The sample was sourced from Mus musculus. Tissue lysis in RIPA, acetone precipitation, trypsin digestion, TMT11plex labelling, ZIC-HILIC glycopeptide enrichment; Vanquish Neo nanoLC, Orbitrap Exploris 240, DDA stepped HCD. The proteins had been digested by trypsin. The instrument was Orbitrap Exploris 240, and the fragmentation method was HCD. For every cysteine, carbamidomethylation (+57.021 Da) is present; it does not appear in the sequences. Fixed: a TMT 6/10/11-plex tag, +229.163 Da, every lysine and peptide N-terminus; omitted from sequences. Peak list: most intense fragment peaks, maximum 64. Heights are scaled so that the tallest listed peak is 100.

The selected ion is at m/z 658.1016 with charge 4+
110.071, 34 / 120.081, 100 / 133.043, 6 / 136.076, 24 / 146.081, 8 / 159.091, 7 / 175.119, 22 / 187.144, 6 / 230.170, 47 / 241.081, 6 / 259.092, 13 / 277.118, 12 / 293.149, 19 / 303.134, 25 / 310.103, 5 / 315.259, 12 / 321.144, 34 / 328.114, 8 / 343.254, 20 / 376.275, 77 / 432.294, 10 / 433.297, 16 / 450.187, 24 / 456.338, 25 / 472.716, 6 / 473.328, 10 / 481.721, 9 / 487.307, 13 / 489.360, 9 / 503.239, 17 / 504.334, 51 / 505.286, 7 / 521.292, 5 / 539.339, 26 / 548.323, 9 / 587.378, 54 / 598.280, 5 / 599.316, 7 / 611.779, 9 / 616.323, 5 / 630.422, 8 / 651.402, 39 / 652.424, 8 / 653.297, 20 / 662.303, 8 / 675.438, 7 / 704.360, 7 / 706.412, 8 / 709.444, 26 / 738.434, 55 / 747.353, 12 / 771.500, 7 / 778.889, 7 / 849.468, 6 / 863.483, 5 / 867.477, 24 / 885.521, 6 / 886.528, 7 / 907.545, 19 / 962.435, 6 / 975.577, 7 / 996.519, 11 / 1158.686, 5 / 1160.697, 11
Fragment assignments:
376.275 y1
539.339 y2
652.424 y3
709.444 y4
521.292 b3
962.435 b7
481.721 b7²⁺
611.779 b9²⁺
662.303 b10²⁺
747.353 b12²⁺
472.716 b7-H2O²⁺
653.297 b10-H2O²⁺
110.071 imm(H)
133.043 imm(C(cam))
136.076 imm(Y)
230.170 cleaved tag
Best hit: GAYHGCSPYTLGLTNVGIYK
Est. probability: 90%
Formula: C114[13C]8H187N27[15N]2O33S
Theoretical neutral mass: 2628.3776 Da
Precursor mass error: -0.1 ppm
Backbone bonds with an ion: 9 of 19
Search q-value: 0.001
Source protein: Alanine--glyoxylate aminotransferase 2, mitochondrial (Agxt2, Q3UEG6)
Neutral mass: 2628.377 Da
Residues the ladder does not order: G1-Y3, H4-S7, P8-Y9, L11-G12, L13-V16